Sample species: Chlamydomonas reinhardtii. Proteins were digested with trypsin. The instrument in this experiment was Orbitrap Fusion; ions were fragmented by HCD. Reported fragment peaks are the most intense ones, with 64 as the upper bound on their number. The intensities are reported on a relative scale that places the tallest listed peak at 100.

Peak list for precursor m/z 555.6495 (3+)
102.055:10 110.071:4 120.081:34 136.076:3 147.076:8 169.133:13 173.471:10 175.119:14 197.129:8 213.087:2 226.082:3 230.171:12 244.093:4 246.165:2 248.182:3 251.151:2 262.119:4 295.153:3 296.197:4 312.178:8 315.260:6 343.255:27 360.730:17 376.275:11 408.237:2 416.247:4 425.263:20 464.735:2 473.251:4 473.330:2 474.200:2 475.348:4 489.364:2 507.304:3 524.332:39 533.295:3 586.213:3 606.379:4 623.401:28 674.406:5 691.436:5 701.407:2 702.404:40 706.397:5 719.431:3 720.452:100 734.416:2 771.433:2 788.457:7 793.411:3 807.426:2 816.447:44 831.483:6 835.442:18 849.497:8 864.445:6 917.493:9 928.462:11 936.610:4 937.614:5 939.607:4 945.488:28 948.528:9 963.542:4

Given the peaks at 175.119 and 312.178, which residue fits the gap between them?
A residue mass of 137.059, that of histidine (H), matches the observed gap of 137.059.

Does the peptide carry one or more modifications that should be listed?
Yes - a TMT 6/10/11-plex tag on the N-terminus.

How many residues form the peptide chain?
It contains 12 residues.

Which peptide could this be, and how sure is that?
[TMT6plex]-LPDFNEPVVLHR (0.99)

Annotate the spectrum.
{"y6+": 720.452, "b5+": 816.447, "b4+": 702.404, "y4+": 524.332, "imm(F)": 120.081, "y5+": 623.401, "b6+": 945.488, "b1+": 343.255, "y3+": 425.263, "y6++": 360.730, "y1+": 175.119, "int(PV-CO)": 169.133, "whole tag": 230.171, "b6-NH3+": 928.462, "imm(E)": 102.055, "a6+": 917.493, "y2+": 312.178, "int(PV)": 197.129, "y7+": 849.497, "a5+": 788.457, "a1+": 315.260, "y7-H2O+": 831.483, "a4+": 674.406, "int(PVV)": 296.197, "y8+": 963.542, "int(FN)": 262.119, "y7-H2O++": 416.247, "imm(H)": 110.071, "int(NE)": 244.093, "y5-NH3+": 606.379, "y2-NH3+": 295.153, "int(NE-H2O)": 226.082, "y4-NH3+": 507.304, "y3-NH3+": 408.237, "int(LH)": 251.151, "int(PD)": 213.087, "int(PDFN)": 474.200}